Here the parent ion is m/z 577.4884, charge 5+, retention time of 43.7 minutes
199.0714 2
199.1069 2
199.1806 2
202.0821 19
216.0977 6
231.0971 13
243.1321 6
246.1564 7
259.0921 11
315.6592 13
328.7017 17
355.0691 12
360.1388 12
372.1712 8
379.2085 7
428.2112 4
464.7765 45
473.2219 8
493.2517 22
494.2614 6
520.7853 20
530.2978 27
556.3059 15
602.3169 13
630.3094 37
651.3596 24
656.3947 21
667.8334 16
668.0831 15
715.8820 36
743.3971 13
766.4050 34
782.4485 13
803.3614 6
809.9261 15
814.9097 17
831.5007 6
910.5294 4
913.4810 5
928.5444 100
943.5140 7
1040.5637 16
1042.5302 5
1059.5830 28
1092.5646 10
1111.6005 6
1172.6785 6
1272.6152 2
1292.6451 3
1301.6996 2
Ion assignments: 199.07 b(2)-17; 216.10 b(2); 315.66 y(5)^2; 379.21 y(3); 493.25 y(4); 520.79 y(9)^2; 556.31 y(10)^2; 602.32 y(16)^3; 630.31 y(5); 743.40 y(6); 803.36 b(7); 943.51 y(8); 1040.56 y(9); 1111.60 y(10); 1272.62 b(23)-18^2
Candidates, best first:
1) NTSRQESFEAEKDHIAPSLLHNGFR	probable, 90%
Mods: none | Formula: C124H191N39O41 | Precursor mass error: -0.1 ppm | Share of listed intensity explained: 25% | Backbone bonds with an ion: 10 of 24 | Order not fixed by the main ion series: N1-T2, S3-S7, F8-E9, A10-I15, S18-L19, G23-R25

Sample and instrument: Sample origin: Mus musculus. Conditions of this sample: material: nuclear extract; extract: GFP-trap immunoprecipitate. The protease used was trypsin. For these measurements the instrument was Q Exactive HF-X and fragmentation was done by HCD.